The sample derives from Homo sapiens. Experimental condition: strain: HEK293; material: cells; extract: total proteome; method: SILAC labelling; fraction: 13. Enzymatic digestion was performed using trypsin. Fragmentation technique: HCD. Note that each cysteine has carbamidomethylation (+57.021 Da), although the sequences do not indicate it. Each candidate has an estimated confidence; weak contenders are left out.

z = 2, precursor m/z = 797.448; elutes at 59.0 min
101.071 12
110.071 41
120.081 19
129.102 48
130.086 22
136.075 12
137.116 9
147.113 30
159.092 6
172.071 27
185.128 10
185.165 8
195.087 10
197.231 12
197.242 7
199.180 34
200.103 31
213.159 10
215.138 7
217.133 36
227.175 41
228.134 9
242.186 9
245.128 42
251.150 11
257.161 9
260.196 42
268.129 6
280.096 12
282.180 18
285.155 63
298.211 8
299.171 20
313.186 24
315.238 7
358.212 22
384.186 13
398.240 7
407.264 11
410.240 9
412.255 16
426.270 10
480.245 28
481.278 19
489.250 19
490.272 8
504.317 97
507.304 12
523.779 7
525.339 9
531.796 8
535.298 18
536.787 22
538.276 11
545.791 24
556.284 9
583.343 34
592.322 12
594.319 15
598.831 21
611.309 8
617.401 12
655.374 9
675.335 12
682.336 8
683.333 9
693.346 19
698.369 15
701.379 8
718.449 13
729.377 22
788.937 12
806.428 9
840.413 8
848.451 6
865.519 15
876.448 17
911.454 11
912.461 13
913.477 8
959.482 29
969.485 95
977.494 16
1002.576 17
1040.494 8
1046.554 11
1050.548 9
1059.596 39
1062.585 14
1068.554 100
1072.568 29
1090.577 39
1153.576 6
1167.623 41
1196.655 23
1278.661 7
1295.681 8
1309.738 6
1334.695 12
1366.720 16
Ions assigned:
m/z 147.113: y1 +K
m/z 260.196: y2 +L
m/z 407.264: y3 +F
m/z 504.317: y4 +P
m/z 617.401: y5 +L
m/z 718.449: y6 +T
m/z 865.519: y7 +F
m/z 1002.576: y8 +H
m/z 1059.596: y9 +G
m/z 1196.655: y10 +H
m/z 598.831: y10++
m/z 1309.738: y11 +L
m/z 655.374: y11++
m/z 172.071: b2 +NG
m/z 285.155: b3 +L
m/z 398.240: b4 +L
m/z 535.298: b5 +H
m/z 592.322: b6 +G
m/z 729.377: b7 +H
m/z 876.448: b8 +F
m/z 977.494: b9 +T
m/z 489.250: b9++
m/z 1090.577: b10 +L
m/z 545.791: b10++
m/z 594.319: b11++ +P
m/z 1334.695: b12 +F
m/z 129.102: y1-H2O
m/z 130.086: y1-NH3
m/z 242.186: y2-H2O
m/z 268.129: b3-NH3
m/z 959.482: b9-H2O
m/z 480.245: b9-H2O++
m/z 1072.568: b10-H2O
m/z 536.787: b10-H2O++
m/z 257.161: a3
m/z 507.304: a5
m/z 701.379: a7
m/z 848.451: a8
m/z 1062.585: a10
m/z 788.937: p-NH3++
m/z 195.087: internal HG
m/z 199.180: internal LL-CO
m/z 215.138: internal TL
m/z 217.133: internal PF-CO
m/z 227.175: internal LL
m/z 245.128: internal PF
m/z 251.150: internal LH
m/z 358.212: internal LPF
m/z 110.071: H immonium
m/z 120.081: F immonium
Candidate: NGLLHGHFTLPFLK, 99%
PTMs: none; Elemental formula: C77H116N20O17; Explained intensity: 59%; Bonds covered: 12 of 13; Source protein: Elongator complex protein 1 (ELP1, O95163)